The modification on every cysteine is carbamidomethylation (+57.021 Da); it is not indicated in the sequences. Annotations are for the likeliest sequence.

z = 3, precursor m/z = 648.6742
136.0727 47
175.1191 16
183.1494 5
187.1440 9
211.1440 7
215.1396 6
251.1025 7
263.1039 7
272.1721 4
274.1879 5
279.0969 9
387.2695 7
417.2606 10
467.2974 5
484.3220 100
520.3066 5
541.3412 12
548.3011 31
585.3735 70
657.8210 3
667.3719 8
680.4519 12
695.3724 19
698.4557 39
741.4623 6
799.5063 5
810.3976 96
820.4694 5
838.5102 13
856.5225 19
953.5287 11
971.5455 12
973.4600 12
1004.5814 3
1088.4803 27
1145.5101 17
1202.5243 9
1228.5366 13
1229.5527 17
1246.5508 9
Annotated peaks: {"175.1191": "y(1)", "183.1494": "internal PI-CO", "187.1440": "internal TL-CO", "211.1440": "internal PI", "215.1396": "internal TL", "251.1025": "internal DY-CO", "263.1039": "internal FD", "274.1879": "y(2)", "279.0969": "internal DY", "387.2695": "y(3)", "417.2606": "b(3)", "467.2974": "y(4)-NH3", "484.3220": "y(4)", "520.3066": "a(4)", "548.3011": "b(4)", "585.3735": "y(5)", "667.3719": "a(5)", "680.4519": "y(6)-H2O", "695.3724": "b(5)", "698.4557": "y(6)", "799.5063": "y(7)", "810.3976": "b(6)", "838.5102": "y(8)-H2O", "856.5225": "y(8)", "953.5287": "y(9)-H2O", "971.5455": "y(9)", "973.4600": "b(7)", "1088.4803": "b(8)", "1145.5101": "b(9)", "1228.5366": "b(10)-H2O", "1246.5508": "b(10)"}
Plausible peptides: {"RLFMFDYDGTLTPIVR": 0.99}
Modified residues: none
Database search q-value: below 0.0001
Protein match: Trehalose-6-phosphate phosphatase (SMACR_07606, A0A8S9A197)
Species: Sordaria macrospora

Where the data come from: Organism of origin: Sordaria macrospora. Cleavage enzyme: trypsin.